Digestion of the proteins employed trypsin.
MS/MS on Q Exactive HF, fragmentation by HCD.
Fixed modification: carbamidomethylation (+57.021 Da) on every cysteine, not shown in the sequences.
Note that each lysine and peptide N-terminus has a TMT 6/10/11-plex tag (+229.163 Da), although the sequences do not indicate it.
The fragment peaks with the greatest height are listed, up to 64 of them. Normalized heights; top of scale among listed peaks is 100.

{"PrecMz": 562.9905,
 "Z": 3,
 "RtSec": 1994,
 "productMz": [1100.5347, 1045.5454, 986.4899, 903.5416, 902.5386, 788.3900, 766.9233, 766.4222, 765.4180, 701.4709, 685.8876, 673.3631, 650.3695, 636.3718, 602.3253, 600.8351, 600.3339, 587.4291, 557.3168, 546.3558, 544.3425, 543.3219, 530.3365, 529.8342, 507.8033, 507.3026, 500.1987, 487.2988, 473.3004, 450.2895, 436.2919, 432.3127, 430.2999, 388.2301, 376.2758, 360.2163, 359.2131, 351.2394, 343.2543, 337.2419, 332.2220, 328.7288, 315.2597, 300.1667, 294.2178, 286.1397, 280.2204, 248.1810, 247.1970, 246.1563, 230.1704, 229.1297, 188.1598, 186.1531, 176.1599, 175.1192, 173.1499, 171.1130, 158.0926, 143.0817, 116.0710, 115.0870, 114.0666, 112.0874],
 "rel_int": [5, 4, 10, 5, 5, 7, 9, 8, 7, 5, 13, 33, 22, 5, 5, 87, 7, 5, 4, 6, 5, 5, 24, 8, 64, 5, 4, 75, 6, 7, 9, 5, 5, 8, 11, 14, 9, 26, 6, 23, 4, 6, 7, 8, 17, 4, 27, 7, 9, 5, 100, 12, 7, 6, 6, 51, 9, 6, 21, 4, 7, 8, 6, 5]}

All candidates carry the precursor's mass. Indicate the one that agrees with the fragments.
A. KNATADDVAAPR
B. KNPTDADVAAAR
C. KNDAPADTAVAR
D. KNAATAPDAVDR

Option B. b and y ions matched: 7 for A, 19 for B, 8 for C and 7 for D.

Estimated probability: 0.99
Fragment assignments:
230.1704 tag ion
600.8351 b7²⁺
487.2988 y5
507.8033 b5²⁺
175.1192 y1
673.3631 y7
351.2394 b2²⁺
650.3695 b8²⁺
158.0926 y1-NH3
294.2178 b1²⁺
685.8876 b9²⁺
229.1297 y2-NH3
986.4899 y10
300.1667 y3-NH3
115.0870 internal AA-CO
388.2301 y4
450.2895 b4²⁺
788.3900 y8
171.1130 internal VA
112.0874 imm. R-NH3
246.1563 y2
587.4291 b1
701.4709 b2
543.3219 b6²⁺
602.3253 y6
1100.5347 y11
143.0817 internal AA
286.1397 internal ADV
500.1987 internal PTDAD
557.3168 parent-NH3³⁺